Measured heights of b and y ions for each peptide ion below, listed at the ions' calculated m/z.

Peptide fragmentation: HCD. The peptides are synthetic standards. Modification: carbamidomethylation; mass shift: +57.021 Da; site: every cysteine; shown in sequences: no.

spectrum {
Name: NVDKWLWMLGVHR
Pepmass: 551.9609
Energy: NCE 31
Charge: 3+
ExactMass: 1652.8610
156.593   2 "y2 2+"
175.119   17 "y1"
206.127   4 "y3 2+"
214.119   14 "b2"
234.638   7 "y4 2+"
291.180   17 "y5 2+"
312.178   13 "y2"
329.146   3 "b3"
356.700   6 "y6 2+"
411.246   10 "y3"
449.739   6 "y7 2+"
457.241   3 "b4"
468.268   100 "y4"
471.745   6 "b7 2+"
506.281   2 "y8 2+"
537.266   4 "b8 2+"
581.352   85 "y5"
599.321   5 "y9 2+"
643.320   8 "b5"
663.369   6 "y10 2+"
671.852   2 "b11 2+"
712.392   53 "y6"
720.882   17 "y11 2+"
756.404   25 "b6"
770.416   3 "y12 2+"
898.472   20 "y7"
942.483   18 "b7"
1011.556   8 "y8"
1073.524   9 "b8"
1197.635   3 "y9"
}

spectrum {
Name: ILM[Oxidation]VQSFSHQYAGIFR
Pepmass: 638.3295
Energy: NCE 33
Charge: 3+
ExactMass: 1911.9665
175.119   20 "y1"
227.175   47 "b2"
322.187   13 "y2"
374.211   39 "b3"
427.730   2 "y7 2+"
435.271   3 "y3"
473.279   3 "b4"
492.293   24 "y4"
496.259   23 "y8 2+"
539.775   14 "y9 2+"
563.330   29 "y5"
594.298   1 "b10 2+"
613.309   15 "y10 2+"
656.825   51 "y11 2+"
720.855   43 "y12 2+"
726.393   45 "y6"
770.389   100 "y13 2+"
843.906   64 "y14 2+"
854.452   42 "y7"
900.448   15 "y15 2+"
991.511   23 "y8"
1078.543   27 "y9"
1225.611   10 "y10"
1312.643   22 "y11"
1440.702   7 "y12"
1539.770   2 "y13"
}

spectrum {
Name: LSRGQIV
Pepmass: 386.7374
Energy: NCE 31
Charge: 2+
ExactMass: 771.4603
118.086   25 "y1"
201.123   2 "b2"
231.170   8 "y2"
271.656   10 "b5 2+"
328.198   2 "b6 2+"
357.224   2 "b3"
414.246   3 "b4"
542.305   100 "b5"
572.352   4 "y5"
655.389   52 "b6"
659.383   17 "y6"
}

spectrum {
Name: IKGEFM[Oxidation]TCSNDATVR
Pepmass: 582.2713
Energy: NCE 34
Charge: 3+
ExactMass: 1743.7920
175.119   40 "y1"
242.186   11 "b2"
274.187   18 "y2"
288.163   2 "b5 2+"
299.208   2 "b3"
361.681   4 "b6 2+"
375.235   37 "y3"
428.250   11 "b4"
446.272   82 "y4"
461.706   3 "y8 2+"
561.299   69 "y5"
575.319   14 "b5"
675.342   49 "y6"
722.354   10 "b6"
762.374   100 "y7"
823.402   10 "b7"
922.405   30 "y8"
983.432   2 "b8"
1023.452   22 "y9"
}

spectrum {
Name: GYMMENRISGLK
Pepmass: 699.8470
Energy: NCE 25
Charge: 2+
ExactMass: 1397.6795
147.113   63 "y1"
221.092   44 "b2"
260.197   15 "y2"
317.218   30 "y3"
352.133   53 "b3"
404.250   45 "y4"
483.173   8 "b4"
517.334   20 "y5"
524.284   37 "y9 2+"
589.805   88 "y10 2+"
612.216   12 "b5"
671.336   30 "y11 2+"
787.478   38 "y7"
882.360   15 "b7"
916.521   45 "y8"
995.444   38 "b8"
1047.562   73 "y9"
1082.476   30 "b9"
1139.497   49 "b10"
1178.602   32 "y10"
1252.581   100 "b11"
}

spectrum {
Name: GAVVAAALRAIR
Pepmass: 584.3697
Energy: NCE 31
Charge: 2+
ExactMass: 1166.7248
129.066   4 "b2"
175.119   100 "y1"
228.134   65 "b3"
288.203   16 "y2"
327.203   20 "b4"
359.240   10 "y3"
398.240   8 "b5"
469.277   12 "b6"
470.806   20 "y9 2+"
520.340   12 "y10 2+"
540.314   12 "b7"
699.462   10 "y6"
770.500   10 "y7"
809.499   8 "b9"
841.537   12 "y8"
993.620   43 "b11"
}

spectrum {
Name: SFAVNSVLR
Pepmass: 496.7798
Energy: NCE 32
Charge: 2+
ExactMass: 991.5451
175.119   10 "y1"
235.108   75 "b2"
288.203   5 "y2"
306.145   46 "b3"
344.211   1 "y6 2+"
387.271   5 "y3"
405.213   2 "b4"
474.303   15 "y4"
588.346   66 "y5"
687.415   46 "y6"
758.452   100 "y7"
}

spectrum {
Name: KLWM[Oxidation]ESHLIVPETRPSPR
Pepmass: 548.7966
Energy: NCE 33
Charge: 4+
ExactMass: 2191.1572
175.119   4 "y1"
228.632   1 "y4 2+"
242.186   5 "b2"
272.172   4 "y2"
357.206   72 "y6 2+"
456.257   9 "y4"
464.721   29 "b7 2+"
467.937   7 "y12 3+"
470.254   44 "y8 2+"
496.948   6 "y13 3+"
519.788   40 "y9 2+"
521.263   18 "b8 2+"
539.962   4 "y14 3+"
576.330   100 "y10 2+"
577.805   9 "b9 2+"
588.974   13 "y15 3+"
627.339   9 "b10 2+"
632.872   70 "y11 2+"
651.000   50 "y16 3+"
688.695   39 "y17 3+"
701.402   17 "y12 2+"
704.344   4 "b5"
740.387   1 "b12 2+"
744.918   9 "y13 2+"
791.376   8 "b6"
809.439   15 "y14 2+"
882.957   7 "y15 2+"
928.435   8 "b7"
939.501   4 "y8"
1041.519   2 "b8"
1253.671   2 "b10"
}

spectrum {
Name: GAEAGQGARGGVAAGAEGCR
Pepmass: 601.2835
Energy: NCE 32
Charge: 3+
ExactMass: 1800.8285
129.066   22 "b2"
175.119   2 "y1"
258.108   19 "b3"
329.146   7 "b4"
360.658   3 "y7 2+"
386.167   3 "b5"
392.171   14 "y3"
396.177   1 "y8 2+"
456.718   2 "b11 2+"
506.252   4 "b12 2+"
514.226   1 "b6"
521.214   12 "y4"
541.771   3 "b13 2+"
580.783   4 "y12 2+"
592.251   10 "y5"
616.302   5 "y13 2+"
644.812   39 "y14 2+"
649.272   44 "y6"
708.842   22 "y15 2+"
720.309   25 "y7"
737.352   100 "y16 2+"
772.871   75 "y17 2+"
791.346   17 "y8"
798.385   2 "b9"
837.392   27 "y18 2+"
890.415   2 "y9"
912.428   5 "b11"
1004.458   3 "y11"
1011.497   6 "b12"
1082.534   5 "b13"
1153.571   2 "b14"
}

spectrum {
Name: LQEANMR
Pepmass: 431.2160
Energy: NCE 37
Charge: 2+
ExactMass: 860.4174
175.119   100 "y1"
242.150   14 "b2"
306.159   7 "y2"
420.202   12 "y3"
491.239   44 "y4"
620.282   85 "y5"
748.341   18 "y6"
}

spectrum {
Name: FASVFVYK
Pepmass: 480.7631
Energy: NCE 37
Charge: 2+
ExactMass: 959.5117
147.113   33 "y1"
219.113   36 "b2"
306.145   6 "b3"
310.176   100 "y2"
405.213   16 "b4"
409.245   28 "y3"
556.313   25 "y4"
655.381   4 "y5"
742.413   17 "y6"
813.451   9 "y7"
}